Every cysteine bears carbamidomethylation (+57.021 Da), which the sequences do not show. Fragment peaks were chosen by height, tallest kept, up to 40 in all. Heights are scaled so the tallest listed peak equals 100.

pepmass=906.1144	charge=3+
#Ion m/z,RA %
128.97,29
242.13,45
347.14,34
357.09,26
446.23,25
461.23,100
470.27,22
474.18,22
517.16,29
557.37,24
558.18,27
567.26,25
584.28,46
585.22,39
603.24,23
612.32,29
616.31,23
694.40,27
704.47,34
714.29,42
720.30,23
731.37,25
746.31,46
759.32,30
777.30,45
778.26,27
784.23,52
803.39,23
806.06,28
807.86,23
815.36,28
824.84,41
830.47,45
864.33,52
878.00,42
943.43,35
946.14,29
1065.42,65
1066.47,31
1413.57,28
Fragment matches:
ion	m/z
y5	461.23
y8 +GSN[+0.9840]	720.30
y9 +G	777.30
y10 +S	864.33
y12 +SN	1065.42
y16	1413.57
b5	603.24
b6 +Q	731.37
b7 +V	830.47
y1-H2O	128.97
y6-H2O	558.18
y9-H2O	759.32
b4-H2O	470.27
b6-NH3	714.29
a3	347.14
b3-H2O or b6-H2O(2+)	357.09
y9+i	778.26
y12+i	1066.47
Best match: VFKLDQVPGGYVGSGFSNSGGSN[+0.9840]GASVK - 85%
PTMs: deamidation on N23; Elemental formula: C119H182N32O41; Calculated mass: 2715.3140 Da; Mass error: +2.7 ppm; Bonds covered: 9 of 27; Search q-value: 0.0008; Residues the ladder does not order: V1-D5, P8-V12, G13-F16, S17-N18, G21-N23, G24-K28

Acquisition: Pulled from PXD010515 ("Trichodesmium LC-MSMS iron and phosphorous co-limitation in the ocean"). The sample was obtained from Trichodesmium erythraeum IMS101. Sample conditions: strain: IMS101. The protease used was trypsin. The data come from Orbitrap Fusion. Fragment masses are of low resolution, good to about 0.5 m/z.